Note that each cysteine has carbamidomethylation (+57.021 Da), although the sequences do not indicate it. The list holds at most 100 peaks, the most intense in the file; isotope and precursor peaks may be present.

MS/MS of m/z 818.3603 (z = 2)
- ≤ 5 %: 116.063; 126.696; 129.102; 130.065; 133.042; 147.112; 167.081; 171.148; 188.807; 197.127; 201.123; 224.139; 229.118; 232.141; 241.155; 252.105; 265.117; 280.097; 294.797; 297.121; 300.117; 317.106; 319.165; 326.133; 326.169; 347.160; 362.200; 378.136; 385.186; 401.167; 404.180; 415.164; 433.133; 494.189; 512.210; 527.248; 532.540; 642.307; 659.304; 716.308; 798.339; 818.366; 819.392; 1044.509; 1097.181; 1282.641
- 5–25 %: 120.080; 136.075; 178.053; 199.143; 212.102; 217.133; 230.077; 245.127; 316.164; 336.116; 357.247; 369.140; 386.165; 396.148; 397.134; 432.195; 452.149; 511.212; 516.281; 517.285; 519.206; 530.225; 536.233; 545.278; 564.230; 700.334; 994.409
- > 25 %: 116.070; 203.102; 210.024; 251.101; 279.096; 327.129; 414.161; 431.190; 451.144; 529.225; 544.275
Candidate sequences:
1. DYGDLPFADIPNDSP (confident, 99%)
Mods: none; Cleavages seen: 8 of 14; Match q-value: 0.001; Organism: Homo sapiens; Specificity: one end was not made by the enzyme
Fragment assignments: 116.07 is y1 | 120.08 is imm(F) | 136.08 is imm(Y) | 201.12 is int(DL-CO) | 203.10 is y2 | 212.10 is int(PN) | 217.13 is int(PF-CO) | 229.12 is int(DL) | 230.08 is int(ND) | 245.13 is int(PF) | 251.10 is a2 | 252.11 is a2 isotope | 279.10 is b2 | 280.10 is b2 isotope | 300.12 is y3-H2O | 316.16 is int(PFA) | 317.11 is int(NDS) | 326.17 is int(DLP) | 327.13 is int(PND) | 336.12 is b3 | 414.16 is y4-H2O | 415.16 is y4-H2O isotope | 431.19 is int(PFAD) | 432.20 is int(PFAD) isotope | 433.13 is b4-H2O | 451.14 is b4 | 452.15 is b4 isotope | 511.21 is y5-H2O | 529.23 is y5 | 530.23 is y5 isotope | 536.23 is a5 | 544.28 is int(PFADI) | 545.28 is int(PFADI) isotope | 564.23 is b5 | 642.31 is y6 | 994.41 is b9

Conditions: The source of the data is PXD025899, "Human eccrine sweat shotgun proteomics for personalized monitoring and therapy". The material is from Homo sapiens. Protease used: trypsin. The measurements used Q Exactive Plus as the mass spectrometer and HCD for fragmentation.